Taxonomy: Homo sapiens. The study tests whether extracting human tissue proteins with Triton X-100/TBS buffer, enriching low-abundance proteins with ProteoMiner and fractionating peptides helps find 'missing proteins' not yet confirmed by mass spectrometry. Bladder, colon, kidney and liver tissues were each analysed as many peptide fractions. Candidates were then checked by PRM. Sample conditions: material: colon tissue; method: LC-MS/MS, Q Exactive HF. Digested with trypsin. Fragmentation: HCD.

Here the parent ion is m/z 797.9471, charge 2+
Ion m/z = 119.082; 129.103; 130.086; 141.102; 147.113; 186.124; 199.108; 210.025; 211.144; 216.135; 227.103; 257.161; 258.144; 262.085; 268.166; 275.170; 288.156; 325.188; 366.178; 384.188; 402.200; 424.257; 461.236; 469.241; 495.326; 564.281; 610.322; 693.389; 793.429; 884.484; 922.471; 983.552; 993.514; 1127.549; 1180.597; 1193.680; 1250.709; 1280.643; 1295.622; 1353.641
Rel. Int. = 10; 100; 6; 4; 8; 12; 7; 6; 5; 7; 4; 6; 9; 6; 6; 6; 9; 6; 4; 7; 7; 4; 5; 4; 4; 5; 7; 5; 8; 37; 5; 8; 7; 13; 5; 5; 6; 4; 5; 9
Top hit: ESKGPIVPLNVADQK 99%
Mods: none; Mass error: +4.4 ppm; Backbone bonds with an ion: 7 of 14; From protein: Solute carrier family 12 member 2 (SLC12A2, P55011); Protein's organism: Homo sapiens; Precursor neutral mass: 1593.880 Da; Order taken from the database: E1-K3, P5-I6, P8-V11, A12-D13
Peak identities:
- 129.10: y1-H2O
- 130.09: y1-NH3
- 147.11: y1
- 257.16: y2-H2O
- 258.14: y2-NH3
- 268.17: int GPI
- 275.17: y2
- 325.19: int PLN
- 384.19: b4-H2O
- 402.20: b4
- 424.26: int VPLN
- 461.24: y4
- 610.32: int PLNVAD
- 693.39: b7-H2O
- 884.48: y8
- 983.55: y9
- 1193.68: y11
- 1250.71: y12